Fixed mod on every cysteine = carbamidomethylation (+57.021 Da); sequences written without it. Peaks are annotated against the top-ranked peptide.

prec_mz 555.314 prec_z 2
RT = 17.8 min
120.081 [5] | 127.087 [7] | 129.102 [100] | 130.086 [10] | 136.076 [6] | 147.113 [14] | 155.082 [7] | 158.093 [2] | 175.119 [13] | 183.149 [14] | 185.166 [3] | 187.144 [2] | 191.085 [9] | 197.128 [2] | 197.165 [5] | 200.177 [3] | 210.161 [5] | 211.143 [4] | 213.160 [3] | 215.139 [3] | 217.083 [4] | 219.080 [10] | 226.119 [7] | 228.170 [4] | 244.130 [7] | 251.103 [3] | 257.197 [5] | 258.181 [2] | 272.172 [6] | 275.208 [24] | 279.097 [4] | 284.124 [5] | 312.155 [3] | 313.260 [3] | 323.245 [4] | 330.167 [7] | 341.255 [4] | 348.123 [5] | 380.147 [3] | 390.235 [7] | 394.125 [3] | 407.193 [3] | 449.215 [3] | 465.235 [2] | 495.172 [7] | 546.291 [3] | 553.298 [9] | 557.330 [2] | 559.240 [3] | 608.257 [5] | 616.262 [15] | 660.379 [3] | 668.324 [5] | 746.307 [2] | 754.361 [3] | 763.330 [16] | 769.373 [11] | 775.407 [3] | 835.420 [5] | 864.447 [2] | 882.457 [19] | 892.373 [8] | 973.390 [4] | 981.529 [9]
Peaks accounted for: 129.102 y1-H2O | 275.208 y2 | 882.457 y7 | 147.113 y1 | 769.373 y6 | 130.086 y1-NH3 | 553.298 y4 | 981.529 y8 | 495.172 internal TDYD | 330.167 internal LTD | 390.235 y3 | 136.076 immonium Y | 210.161 b2-H2O | 257.197 y2-H2O | 668.324 y5 | 835.420 b7 | 228.170 b2 | 211.143 b2-NH3 | 341.255 b3 | 323.245 b3-H2O | 394.125 internal DYD | 200.177 a2 | 312.155 internal LTD-H2O | 407.193 internal YDK | 313.260 a3 | 380.147 internal TDY | 258.181 y2-NH3 | 864.447 y7-H2O | 557.330 b5
Possible identities:
1. KVLTDYDKK - confident
Molecular formula: C50H84N12O16
Monoisotopic mass: 1108.6128 Da
Explained intensity: 59%
Cleavages seen: 8 of 8
Source protein: Na(+)/H(+) antiporter NhaB (nhaB, B4EXU4)
Protein positions: 279-287
Taxon: Proteus mirabilis
Neutral mass: 1108.613 Da
Probably mixed in: M(ox)AEFGSCHR (2+, m/z 555.73): 175.119 y1 | 219.080 b2 | 348.123 b3 | 559.240 y4 | 616.262 y5 | 763.330 y6 | 892.373 y7

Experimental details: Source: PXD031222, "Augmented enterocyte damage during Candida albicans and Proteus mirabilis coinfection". Organisms in this study: Candida albicans and Proteus mirabilis HI4320. Recorded for this sample: strain: HI4320; medium: KBM cell culture medium; treatment: none (unconditioned medium); time: 5 h. Digestion enzyme: trypsin. Which instrument? Q Exactive HF.